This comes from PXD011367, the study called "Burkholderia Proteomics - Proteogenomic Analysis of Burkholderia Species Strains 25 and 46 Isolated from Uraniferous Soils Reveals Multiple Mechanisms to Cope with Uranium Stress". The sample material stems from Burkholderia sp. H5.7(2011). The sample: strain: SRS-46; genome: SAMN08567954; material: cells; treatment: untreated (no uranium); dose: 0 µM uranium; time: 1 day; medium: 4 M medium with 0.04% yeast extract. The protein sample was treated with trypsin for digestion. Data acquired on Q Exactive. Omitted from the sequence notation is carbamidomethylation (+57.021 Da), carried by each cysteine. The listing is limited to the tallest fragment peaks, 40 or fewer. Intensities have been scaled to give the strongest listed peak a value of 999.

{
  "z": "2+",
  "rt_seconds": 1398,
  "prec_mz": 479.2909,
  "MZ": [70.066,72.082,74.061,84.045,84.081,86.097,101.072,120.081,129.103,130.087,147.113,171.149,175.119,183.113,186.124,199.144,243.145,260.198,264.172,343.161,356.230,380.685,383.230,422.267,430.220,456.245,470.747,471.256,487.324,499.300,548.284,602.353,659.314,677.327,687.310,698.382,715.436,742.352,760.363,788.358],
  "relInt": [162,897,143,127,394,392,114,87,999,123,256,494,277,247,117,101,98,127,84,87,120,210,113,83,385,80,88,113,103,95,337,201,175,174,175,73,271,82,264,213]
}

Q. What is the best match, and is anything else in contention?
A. GGKLDVQIK
Est. probability: 99%
Could also be: none in contention

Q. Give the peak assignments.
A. 72.082 = imm(V); 84.045 = imm(Q-NH3); 84.081 = imm(K-NH3); 86.097 = imm(L/I); 101.072 = imm(Q); 129.103 = y1-H2O; 130.087 = y1-NH3; 147.113 = y1; 243.145 = b3; 260.198 = y2; 343.161 = internal DVQ; 356.230 = b4; 422.267 = y7^2+; 456.245 = internal LDVQ; 471.256 = b5; 487.324 = y4; 602.353 = y5; 698.382 = b7; 715.436 = y6

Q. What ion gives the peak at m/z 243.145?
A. The peak at m/z 243.145 is assigned to b3, which represents the first 3 residues (GGK), charge 1+.

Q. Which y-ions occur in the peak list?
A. y1, y2, y4, y5, y6 and y7.

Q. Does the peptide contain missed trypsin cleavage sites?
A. Missed after K3; count 1.